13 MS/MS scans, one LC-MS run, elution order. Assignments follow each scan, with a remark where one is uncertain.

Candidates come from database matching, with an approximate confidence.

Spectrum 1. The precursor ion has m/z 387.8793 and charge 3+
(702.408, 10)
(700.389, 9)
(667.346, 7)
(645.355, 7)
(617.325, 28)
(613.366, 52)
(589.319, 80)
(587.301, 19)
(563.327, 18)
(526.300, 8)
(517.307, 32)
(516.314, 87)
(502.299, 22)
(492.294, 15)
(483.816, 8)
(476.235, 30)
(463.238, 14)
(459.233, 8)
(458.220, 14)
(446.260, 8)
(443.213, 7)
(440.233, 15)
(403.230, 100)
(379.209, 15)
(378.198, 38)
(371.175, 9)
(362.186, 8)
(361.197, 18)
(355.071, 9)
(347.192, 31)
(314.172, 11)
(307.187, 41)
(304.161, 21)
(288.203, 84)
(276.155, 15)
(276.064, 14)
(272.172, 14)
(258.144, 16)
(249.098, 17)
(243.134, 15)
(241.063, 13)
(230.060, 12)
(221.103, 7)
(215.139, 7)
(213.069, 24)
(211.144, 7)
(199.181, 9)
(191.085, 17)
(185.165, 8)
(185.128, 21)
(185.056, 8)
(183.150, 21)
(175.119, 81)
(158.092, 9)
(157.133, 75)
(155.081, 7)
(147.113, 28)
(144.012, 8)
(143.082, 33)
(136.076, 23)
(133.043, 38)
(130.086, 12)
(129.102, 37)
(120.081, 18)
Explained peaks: y1 (175.12); y4 (587.30); immonium F (120.08); b3-H2O (361.20); b2-NH3 (249.10); y3 (440.23); b3 (379.21); y1-NH3 (158.09); b3-NH3 (362.19); b4-NH3 (459.23)
Proposed peptides:
* QHLPVFQHR (prob. 90%)

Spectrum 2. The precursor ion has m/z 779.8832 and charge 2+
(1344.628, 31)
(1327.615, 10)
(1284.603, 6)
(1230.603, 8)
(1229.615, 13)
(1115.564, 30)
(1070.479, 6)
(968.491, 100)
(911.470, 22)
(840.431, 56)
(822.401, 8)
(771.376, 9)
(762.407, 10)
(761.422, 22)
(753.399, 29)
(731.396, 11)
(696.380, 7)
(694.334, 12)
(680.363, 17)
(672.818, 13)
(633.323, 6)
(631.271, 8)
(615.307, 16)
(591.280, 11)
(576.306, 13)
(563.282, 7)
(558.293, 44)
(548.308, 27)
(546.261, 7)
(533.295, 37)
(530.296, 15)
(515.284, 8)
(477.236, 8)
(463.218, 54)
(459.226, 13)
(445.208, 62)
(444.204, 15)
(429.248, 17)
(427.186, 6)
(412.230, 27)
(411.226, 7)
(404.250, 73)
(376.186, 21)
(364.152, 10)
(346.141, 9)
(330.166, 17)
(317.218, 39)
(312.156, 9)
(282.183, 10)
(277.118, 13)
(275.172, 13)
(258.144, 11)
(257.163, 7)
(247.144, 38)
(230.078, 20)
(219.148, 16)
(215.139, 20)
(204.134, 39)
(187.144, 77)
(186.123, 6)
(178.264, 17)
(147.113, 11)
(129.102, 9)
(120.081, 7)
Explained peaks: y10 (968.49); a2 (187.14); y8 (840.43); y13 (1344.63); y11 (1115.56); y7 (753.40); y3 (412.23); y9 (911.47); b2 (215.14); internal-DN (230.08); b3 (330.17); y12 2+ (615.31); b4 (444.20); y12 (1229.62); y13 2+ (672.82); y2 (275.17); b5 (591.28); y1 (147.11); y2-NH3 (258.14); y13-NH3 (1327.62); y1-H2O (129.10); b3-H2O (312.16); prec-NH3 2+ (771.38); b6-NH3 (631.27); a5 (563.28); y6 (696.38); y2-H2O (257.16); immonium F (120.08); b4-NH3 (427.19); b13 (1284.60)
Proposed peptides:
* TIDNFGASGGNLHQK (prob. 99%)

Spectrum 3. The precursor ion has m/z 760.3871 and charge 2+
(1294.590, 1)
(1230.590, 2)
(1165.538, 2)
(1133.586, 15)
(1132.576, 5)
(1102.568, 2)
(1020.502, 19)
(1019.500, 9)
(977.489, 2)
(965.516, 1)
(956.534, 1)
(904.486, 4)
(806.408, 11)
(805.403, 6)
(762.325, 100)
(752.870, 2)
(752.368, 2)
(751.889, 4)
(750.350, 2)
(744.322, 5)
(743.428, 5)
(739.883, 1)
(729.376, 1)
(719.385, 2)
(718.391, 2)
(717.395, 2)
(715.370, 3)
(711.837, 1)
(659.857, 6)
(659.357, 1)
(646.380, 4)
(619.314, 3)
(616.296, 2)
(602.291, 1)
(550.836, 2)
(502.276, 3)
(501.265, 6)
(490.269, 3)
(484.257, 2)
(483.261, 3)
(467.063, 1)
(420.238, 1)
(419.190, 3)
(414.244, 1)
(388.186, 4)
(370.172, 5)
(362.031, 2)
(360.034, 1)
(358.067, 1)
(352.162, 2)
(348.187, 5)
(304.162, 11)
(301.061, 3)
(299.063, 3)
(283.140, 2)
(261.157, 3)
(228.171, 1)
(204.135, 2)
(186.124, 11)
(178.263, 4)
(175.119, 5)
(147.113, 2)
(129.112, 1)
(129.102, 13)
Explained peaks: y1-H2O (129.10); y2-H2O (186.12); y11 (1019.50); y9 (805.40); b5 (501.27); y4 (348.19); y12 (1132.58); b4-H2O (370.17); b4 (388.19); y10 (904.49); y6 (490.27); y3 (261.16); b7 (715.37); y7 (619.31); b5-H2O (483.26); y2 (204.14); y1 (147.11); b6 (616.30); y14 2+ (659.36)
Proposed peptides:
* SDGKIDVSVEAASGGK (prob. 90%)

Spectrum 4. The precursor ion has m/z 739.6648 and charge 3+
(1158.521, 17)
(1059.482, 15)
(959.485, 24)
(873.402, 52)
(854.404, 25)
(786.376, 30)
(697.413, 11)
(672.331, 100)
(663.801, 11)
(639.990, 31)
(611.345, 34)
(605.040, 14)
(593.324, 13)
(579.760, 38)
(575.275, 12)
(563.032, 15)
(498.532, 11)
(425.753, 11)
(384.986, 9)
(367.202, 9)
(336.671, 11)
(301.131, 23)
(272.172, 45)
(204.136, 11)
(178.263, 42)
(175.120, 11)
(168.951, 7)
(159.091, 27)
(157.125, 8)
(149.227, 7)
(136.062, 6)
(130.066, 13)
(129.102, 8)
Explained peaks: y6 (672.33); y8 (873.40); y2 (272.17); b10 2+ (579.76); y7 (786.38); immonium W (159.09); b2 (301.13); b10 (1158.52); y9 (1059.48); y5 (575.28); y1 (175.12); b11-H2O 2+ (663.80); y6 2+ (336.67)
Proposed peptides:
* HYKTTPEADDWSNPSSEPR (prob. 90%)

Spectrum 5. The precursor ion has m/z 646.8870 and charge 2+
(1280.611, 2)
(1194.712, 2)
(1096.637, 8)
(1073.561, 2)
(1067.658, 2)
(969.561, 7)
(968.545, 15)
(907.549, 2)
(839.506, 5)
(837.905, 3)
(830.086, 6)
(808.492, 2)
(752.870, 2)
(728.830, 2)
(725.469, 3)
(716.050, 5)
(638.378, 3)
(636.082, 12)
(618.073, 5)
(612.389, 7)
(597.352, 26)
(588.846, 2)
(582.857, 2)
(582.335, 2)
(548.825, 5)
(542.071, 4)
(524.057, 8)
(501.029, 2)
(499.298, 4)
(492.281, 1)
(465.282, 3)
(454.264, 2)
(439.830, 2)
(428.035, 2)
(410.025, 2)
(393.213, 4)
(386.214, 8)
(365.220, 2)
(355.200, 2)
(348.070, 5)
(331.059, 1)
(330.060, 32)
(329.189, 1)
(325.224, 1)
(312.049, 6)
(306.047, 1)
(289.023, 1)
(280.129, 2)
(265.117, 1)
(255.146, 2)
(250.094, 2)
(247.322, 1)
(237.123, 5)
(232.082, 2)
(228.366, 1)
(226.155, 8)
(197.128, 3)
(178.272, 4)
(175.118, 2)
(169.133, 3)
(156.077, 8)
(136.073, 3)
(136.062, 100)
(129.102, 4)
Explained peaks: y11 2+ (597.35); y9 (968.55); y4 (386.21); y10 (1096.64); y6 (612.39); y8 (839.51); y10 2+ (548.83); y5 (499.30); y7 (725.47); a2 (169.13); prec-NH3 2+ (638.38); b2 (197.13); y11-NH3 2+ (588.85); b8 (907.55); b4 (454.26); y1 (175.12); b3 (325.22); y3 (329.19)
Proposed peptides:
* VPKENILLGPGR (prob. 50%)
* VPKENIILGPGR (prob. 50%)
Mass alone cannot separate the I and L versions.

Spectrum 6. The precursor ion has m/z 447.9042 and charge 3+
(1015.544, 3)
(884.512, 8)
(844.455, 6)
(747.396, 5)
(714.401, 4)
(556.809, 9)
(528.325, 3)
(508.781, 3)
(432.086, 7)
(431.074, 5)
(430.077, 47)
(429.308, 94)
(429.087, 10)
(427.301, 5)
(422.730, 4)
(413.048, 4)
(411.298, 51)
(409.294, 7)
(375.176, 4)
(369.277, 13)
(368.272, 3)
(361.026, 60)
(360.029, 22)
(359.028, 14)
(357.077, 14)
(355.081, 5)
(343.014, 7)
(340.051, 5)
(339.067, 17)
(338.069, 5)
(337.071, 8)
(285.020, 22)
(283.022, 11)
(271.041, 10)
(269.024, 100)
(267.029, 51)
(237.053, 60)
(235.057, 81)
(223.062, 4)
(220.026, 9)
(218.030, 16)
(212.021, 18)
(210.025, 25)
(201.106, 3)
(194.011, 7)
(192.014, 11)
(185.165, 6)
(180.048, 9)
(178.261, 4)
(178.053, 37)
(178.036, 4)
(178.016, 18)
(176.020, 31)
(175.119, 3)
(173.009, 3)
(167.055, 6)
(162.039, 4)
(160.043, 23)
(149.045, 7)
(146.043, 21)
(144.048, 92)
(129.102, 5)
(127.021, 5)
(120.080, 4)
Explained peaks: y9 2+ (556.81); y7 (884.51); y5 (714.40); y8 (1015.54); y4 (528.33); y1 (175.12)
Proposed peptides:
* TQPMGLWKQPR (prob. 90%)

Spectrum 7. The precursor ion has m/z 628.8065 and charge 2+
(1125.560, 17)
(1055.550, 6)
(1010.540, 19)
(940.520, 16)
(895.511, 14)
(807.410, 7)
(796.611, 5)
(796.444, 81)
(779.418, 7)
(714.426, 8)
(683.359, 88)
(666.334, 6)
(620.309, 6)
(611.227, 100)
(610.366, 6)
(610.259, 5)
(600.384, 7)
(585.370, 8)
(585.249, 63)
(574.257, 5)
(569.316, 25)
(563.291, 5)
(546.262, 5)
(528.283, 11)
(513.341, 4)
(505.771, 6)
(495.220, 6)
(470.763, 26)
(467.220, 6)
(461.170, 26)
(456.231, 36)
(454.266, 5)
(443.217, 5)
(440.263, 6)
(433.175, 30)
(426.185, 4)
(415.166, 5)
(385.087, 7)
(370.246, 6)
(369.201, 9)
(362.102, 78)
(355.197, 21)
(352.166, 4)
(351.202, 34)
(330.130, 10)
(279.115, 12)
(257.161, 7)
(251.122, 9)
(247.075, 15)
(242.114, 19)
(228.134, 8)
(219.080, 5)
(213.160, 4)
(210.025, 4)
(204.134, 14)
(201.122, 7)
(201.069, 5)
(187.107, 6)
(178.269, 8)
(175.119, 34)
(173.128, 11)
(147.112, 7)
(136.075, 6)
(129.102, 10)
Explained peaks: y6 (683.36); y7 (796.44); b3 (362.10); y4 (456.23); y1 (175.12); a4 (433.18); b4 (461.17); y5 (569.32); y9 (1010.54); y10 (1125.56); b2 (247.08); y8 (895.51); internal-IS-CO (173.13); internal-DDV (330.13); y3 (369.20); internal-IN (228.13); internal-IS (201.12); y7-NH3 (779.42); y9 2+ (505.77); y6-NH3 (666.33); a2 (219.08); internal-DDVI (443.22); b5 (574.26); a5 (546.26); y10 2+ (563.29); internal-VI (213.16)
Proposed peptides:
* MDDVINISGHR (prob. 99%)

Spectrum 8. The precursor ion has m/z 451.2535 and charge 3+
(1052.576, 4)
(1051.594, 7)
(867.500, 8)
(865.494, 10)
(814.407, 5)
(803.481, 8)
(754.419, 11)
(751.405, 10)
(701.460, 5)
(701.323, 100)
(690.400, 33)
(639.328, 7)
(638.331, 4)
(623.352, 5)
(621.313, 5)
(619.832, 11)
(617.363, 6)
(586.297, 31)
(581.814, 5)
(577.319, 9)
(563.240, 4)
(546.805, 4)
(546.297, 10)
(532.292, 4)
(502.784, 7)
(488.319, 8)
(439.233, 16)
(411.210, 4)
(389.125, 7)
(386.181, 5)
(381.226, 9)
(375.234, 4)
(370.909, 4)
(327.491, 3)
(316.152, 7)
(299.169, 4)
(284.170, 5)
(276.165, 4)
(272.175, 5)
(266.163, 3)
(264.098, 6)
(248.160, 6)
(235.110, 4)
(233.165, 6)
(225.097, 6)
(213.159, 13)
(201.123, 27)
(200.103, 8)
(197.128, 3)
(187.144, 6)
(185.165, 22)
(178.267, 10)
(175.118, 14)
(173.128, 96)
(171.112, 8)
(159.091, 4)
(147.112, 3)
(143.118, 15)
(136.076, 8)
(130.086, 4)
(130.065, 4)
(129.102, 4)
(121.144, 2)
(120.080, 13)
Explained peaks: y1 (175.12); immonium F (120.08); y6 (754.42); y10 2+ (619.83); y9 2+ (546.30); y7 (867.50); y4 (488.32); y8 2+ (502.78); a2 (233.17); y5 (617.36); y3 (375.23)
Proposed peptides:
* LFSHLHELSLR (prob. 90%)
Further peaks fit a co-eluting peptide: SLDFYTR [z=2] - b2 (201.12); y2 (276.17); b3 (316.15); y4 (586.30); y5 (701.32); y6 (814.41)

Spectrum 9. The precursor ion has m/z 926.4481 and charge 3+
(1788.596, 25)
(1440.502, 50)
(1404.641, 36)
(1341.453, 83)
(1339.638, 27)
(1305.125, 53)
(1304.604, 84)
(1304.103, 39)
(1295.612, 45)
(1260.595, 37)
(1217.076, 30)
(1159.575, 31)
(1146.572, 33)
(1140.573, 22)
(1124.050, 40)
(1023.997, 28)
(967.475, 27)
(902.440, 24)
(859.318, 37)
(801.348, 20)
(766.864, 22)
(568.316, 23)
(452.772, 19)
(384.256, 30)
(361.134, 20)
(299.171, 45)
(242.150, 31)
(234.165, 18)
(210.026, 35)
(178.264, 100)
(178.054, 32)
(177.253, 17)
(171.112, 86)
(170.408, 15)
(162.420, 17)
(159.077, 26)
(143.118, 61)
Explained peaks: b2 (171.11); y24 2+ isotope (1304.60); a2 (143.12); y24-NH3 2+ (1295.61); y20 2+ (1124.05); y24 2+ (1304.10); y23 2+ (1260.60); y12 (1404.64); y10 (1146.57); y21 2+ (1159.58); y22 2+ (1217.08); y25 2+ (1339.64); y16 2+ (902.44); y5 (568.32); y13 2+ (766.86); internal-ASSD (361.13)
Proposed peptides:
* VASSDASNIEASIKEEDNSYVINGHK (prob. 90%)

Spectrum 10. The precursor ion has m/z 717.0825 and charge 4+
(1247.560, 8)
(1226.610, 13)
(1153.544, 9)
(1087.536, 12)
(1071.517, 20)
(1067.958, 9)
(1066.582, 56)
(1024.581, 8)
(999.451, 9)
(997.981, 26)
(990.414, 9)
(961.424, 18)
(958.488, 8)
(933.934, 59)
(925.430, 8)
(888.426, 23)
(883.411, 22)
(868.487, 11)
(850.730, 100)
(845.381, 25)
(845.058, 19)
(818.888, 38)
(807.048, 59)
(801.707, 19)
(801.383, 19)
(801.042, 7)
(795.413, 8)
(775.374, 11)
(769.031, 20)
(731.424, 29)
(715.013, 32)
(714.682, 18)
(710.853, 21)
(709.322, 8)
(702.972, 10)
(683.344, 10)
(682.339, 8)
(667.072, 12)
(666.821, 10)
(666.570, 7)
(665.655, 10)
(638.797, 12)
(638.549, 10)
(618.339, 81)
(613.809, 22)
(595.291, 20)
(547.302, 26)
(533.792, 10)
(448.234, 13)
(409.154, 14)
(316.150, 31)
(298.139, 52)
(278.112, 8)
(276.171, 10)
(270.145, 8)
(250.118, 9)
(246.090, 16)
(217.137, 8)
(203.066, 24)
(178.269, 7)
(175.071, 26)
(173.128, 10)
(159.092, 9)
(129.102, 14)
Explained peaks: y21 3+ (850.73); y5 (618.34); y20 3+ (807.05); y16 2+ (933.93); y9 (1066.58); b3-H2O (298.14); y14 2+ (818.89); y18 3+ isotope (715.01); b3 (316.15); y6 (731.42); y17 2+ (997.98); y4 (547.30); a2 (175.07); b2 (203.07); y22 3+ (888.43); y10 2+ (613.81); y15 2+ (883.41); y12 2+ (710.85); y19 3+ (769.03); y18 2+ (1071.52); y18 3+ (714.68); internal-MN (246.09); internal-MNY (409.15); y10 (1226.61); y3 (448.23); y22 4+ 2nd isotope (667.07); y13 2+ (775.37); y7 (868.49); y9 2+ (533.79); y22 4+ isotope (666.82); y17 3+ (665.66); internal-FK (276.17); b18 2+ (1067.96); b17-H2O 2+ (990.41); b8 (999.45); internal-NY-CO (250.12); y16-NH3 2+ (925.43); y11 2+ (682.34); internal-NY (278.11); y22 4+ (666.57)
Proposed peptides:
* DSIMNYFKTESEGHC[+57.0215]PTHIAVLC[+57.0215]R (prob. 99%)

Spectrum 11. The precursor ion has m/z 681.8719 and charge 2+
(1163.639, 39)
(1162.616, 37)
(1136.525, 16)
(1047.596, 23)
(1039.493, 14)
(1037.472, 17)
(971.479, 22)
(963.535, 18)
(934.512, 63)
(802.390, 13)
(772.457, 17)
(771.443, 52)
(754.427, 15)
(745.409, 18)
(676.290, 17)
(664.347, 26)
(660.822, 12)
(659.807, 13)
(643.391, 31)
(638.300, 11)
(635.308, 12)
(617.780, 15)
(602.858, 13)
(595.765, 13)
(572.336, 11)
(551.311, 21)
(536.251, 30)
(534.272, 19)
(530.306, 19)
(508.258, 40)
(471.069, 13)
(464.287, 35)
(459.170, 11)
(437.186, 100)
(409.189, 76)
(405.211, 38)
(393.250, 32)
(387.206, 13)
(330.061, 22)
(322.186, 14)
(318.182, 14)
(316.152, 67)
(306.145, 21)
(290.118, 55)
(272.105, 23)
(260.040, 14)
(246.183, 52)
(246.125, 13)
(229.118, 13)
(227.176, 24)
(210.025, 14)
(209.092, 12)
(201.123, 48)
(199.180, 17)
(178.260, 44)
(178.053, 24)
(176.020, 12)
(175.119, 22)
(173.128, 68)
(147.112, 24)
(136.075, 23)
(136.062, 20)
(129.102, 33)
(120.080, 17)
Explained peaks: a2 (173.13); b3 (316.15); y7 (934.51); y6 (771.44); b2 (201.12); internal-LYQ (405.21); y9 (1162.62); y5 (643.39); y8 (1047.60); immonium Y (136.08); y1 (175.12); y4 (530.31); y6-NH3 (754.43)
Proposed peptides:
* SLDLYQLQNLR (prob. 99%)

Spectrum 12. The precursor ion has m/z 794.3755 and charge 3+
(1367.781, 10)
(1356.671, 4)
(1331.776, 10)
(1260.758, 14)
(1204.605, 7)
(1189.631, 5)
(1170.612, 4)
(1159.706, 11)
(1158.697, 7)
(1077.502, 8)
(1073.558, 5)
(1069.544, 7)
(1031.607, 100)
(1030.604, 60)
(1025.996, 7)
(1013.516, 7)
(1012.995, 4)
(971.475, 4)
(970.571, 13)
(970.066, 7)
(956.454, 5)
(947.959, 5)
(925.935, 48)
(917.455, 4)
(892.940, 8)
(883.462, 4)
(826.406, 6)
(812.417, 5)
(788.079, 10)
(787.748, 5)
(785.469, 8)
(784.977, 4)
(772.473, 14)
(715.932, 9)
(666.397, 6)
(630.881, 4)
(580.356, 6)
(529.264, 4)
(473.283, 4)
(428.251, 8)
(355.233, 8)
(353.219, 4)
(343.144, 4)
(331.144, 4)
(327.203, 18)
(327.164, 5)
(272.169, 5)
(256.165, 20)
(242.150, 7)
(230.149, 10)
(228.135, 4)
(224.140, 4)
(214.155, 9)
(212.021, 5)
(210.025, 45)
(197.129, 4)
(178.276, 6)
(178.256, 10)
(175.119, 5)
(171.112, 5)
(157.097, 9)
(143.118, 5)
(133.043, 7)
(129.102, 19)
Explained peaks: y16 2+ (925.94); y1-H2O (129.10); y18 2+ (1026.00); y10 (1204.61); immonium C(cam) (133.04); b2 (171.11); y9 (1073.56); a2 (143.12); b3 (331.14)
Proposed peptides:
* GLC[+57.0215]SLPSETTMMADIVERNEK (prob. 90%)

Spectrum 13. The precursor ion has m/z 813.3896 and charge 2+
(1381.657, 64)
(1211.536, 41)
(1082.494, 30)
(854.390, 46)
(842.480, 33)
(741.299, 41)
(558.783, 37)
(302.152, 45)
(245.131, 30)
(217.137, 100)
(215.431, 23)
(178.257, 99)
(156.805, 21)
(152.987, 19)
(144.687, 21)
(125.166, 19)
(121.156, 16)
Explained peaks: a2 (217.14); y12 (1381.66); y7 (854.39); b3 (302.15); y10 (1211.54); y6 (741.30); y9 (1082.49); b2 (245.13)
Proposed peptides:
* MIGLEDLIDDNYSK (prob. 90%)

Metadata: The biological material was derived from Mus musculus. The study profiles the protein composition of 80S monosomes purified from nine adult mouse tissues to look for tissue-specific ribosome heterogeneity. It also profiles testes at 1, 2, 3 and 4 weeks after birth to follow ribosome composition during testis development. The sample: material: kidney; time: adult; extract: 80S ribosome (monosome) proteins. Digestion protease: trypsin. Instrument: Orbitrap Fusion Lumos (fragmentation by HCD).